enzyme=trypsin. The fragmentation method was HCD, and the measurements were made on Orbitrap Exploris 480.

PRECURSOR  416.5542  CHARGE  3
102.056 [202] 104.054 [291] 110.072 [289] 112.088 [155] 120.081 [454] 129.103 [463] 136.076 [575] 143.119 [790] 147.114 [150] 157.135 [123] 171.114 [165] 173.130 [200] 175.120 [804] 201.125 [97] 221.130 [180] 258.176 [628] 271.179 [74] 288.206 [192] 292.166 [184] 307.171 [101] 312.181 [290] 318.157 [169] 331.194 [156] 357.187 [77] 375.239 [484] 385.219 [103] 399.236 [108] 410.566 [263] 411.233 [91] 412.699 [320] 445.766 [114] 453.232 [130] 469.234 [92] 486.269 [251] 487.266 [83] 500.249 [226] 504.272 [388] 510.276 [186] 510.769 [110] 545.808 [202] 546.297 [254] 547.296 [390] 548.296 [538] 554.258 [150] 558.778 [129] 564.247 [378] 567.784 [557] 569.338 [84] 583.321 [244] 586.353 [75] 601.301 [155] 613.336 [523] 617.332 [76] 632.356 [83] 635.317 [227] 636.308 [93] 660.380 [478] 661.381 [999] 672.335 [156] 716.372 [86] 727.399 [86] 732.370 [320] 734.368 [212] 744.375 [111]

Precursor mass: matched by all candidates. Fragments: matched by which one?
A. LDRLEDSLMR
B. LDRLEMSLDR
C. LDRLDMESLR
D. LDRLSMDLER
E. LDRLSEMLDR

C, LDRLDMESLR. Compare the matched b and y ions: 4 for A, 4 for B, 12 for C, 5 for D and 4 for E.

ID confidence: 0.99
Fragment assignments: Imm-E 102.056 | Imm-M 104.054 | Imm-R-NH3 112.088 | y1 175.120 | a2 201.125 | y2-NH3 271.179 | y2 288.206 | b5(2+) 307.171 | y5(2+) 318.157 | y3 375.239 | b3 385.219 | y4-H2O 486.269 | internal DRLD 500.249 | y4 504.272 | y8(2+) 510.276 | y9-H2O(2+) 558.778 | y9(2+) 567.784 | b5 613.336 | y5 635.317 | b6 744.375